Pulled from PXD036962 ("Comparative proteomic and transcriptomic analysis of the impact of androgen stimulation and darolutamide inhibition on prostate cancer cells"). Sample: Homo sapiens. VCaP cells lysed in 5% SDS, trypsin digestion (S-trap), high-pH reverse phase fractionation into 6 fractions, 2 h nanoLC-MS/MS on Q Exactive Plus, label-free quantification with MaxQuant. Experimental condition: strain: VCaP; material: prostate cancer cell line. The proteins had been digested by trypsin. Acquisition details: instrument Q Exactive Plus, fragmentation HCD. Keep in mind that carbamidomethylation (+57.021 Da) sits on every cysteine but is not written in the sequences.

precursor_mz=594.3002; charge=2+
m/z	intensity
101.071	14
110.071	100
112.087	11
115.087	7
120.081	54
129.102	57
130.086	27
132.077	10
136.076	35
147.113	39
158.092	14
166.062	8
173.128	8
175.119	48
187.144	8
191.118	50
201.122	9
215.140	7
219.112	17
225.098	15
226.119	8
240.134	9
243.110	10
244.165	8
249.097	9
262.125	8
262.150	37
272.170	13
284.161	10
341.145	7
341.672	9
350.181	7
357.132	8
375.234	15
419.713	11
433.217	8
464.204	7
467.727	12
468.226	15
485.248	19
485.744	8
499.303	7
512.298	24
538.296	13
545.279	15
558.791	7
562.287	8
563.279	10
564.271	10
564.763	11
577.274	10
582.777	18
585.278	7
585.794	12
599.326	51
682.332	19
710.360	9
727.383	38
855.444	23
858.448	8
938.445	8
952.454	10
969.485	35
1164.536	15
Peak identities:
175.119  y(1) +R
262.150  y(2) +S
375.234  y(3) +L
512.298  y(4) +H
599.326  y(5) +S
727.383  y(6) +Q
855.444  y(7) +Q
969.485  y(8) +N
485.248  y(8)++
219.112  b(2) +AF
158.092  y(1)-NH3
710.360  y(6)-NH3
419.713  y(7)-NH3++
952.454  y(8)-NH3
191.118  a(2)
173.128  internal LS-CO
201.122  internal LS
225.098  internal SH
243.110  internal NQ
101.071  imm(Q)
110.071  imm(H)
112.087  imm(R-NH3)
120.081  imm(F)
Top hit: AFNQQSHLSR, probability 99%
Formula: C50H78N18O16
Theoretical neutral mass: 1186.5843 Da
Error: +1.3 ppm
Matched intensity: 54%
Bond coverage: 8 of 9
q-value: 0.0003
Neutral mass: 1186.586 Da
Residues the ladder does not order: A1-F2